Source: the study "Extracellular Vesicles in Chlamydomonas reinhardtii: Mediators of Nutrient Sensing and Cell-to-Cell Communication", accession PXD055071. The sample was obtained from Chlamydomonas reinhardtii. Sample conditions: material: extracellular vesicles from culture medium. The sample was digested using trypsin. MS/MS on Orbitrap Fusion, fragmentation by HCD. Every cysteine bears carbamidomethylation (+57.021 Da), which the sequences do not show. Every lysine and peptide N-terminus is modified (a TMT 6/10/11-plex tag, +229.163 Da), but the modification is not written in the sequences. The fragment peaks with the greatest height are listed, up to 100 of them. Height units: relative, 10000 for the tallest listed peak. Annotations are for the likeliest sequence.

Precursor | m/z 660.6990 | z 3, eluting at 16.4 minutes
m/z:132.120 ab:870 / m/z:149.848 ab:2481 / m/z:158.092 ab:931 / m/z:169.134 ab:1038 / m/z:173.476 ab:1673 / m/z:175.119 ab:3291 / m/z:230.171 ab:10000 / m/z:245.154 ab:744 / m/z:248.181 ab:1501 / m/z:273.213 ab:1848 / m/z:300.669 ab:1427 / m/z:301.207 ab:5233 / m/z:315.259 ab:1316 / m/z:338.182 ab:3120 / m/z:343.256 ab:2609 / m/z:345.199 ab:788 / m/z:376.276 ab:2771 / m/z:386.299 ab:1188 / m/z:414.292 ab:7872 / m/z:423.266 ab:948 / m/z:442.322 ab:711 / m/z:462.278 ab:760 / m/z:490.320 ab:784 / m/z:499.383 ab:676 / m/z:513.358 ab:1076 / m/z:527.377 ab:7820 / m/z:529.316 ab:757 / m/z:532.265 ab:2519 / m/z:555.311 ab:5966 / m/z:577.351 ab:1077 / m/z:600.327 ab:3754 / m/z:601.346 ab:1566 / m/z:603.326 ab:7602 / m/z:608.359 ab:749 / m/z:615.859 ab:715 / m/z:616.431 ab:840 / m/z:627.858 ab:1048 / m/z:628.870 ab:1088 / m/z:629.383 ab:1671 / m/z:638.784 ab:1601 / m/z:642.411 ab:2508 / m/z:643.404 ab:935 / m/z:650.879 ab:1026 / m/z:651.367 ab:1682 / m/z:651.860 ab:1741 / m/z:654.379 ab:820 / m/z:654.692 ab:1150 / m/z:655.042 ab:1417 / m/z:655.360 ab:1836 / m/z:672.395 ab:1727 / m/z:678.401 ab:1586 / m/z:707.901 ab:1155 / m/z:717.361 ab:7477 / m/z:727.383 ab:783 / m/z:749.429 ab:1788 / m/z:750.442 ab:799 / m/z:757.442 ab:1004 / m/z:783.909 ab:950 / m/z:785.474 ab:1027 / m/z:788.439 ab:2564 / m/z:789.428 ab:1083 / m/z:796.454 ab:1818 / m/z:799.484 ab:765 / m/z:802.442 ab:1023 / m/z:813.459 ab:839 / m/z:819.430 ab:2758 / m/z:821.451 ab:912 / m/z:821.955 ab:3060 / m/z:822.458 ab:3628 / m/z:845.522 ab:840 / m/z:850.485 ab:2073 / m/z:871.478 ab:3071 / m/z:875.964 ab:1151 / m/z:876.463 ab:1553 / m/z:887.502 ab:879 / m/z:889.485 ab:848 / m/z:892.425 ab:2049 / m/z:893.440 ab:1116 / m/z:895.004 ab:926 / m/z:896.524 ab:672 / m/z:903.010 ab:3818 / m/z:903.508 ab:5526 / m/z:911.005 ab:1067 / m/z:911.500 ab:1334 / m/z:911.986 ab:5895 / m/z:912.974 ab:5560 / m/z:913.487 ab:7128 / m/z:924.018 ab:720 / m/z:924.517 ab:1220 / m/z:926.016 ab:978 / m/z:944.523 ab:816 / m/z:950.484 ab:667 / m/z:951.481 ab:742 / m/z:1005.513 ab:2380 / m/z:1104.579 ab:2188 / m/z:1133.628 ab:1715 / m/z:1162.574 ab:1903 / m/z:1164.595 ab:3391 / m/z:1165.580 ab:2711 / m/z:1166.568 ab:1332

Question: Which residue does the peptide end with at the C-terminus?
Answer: Arginine (R).

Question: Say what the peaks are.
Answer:
158.092: y1-NH3
175.119: y1
230.171: cleaved tag
315.259: a1
338.182: y2
343.256: b1
386.299: a2
414.292: b2
462.278: y5++
513.358: b3
555.311: y7++
642.411: b4
654.692: precursor-H2O+++
707.901: b9++
757.442: b10++
783.909: y11++
813.459: b11-NH3++
819.430: y12++
821.955: b11++
822.458: b11++ isotope
871.478: b6

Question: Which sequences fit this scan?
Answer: IAVENDGEKVEYR, probability 0.99

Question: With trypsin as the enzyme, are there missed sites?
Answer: Missed cleavages: 1; C-terminal to K9.

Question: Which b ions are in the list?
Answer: b1, b2, b3, b4, b6, b9, b10 and b11.

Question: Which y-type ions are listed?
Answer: y1, y2, y5, y7, y11 and y12.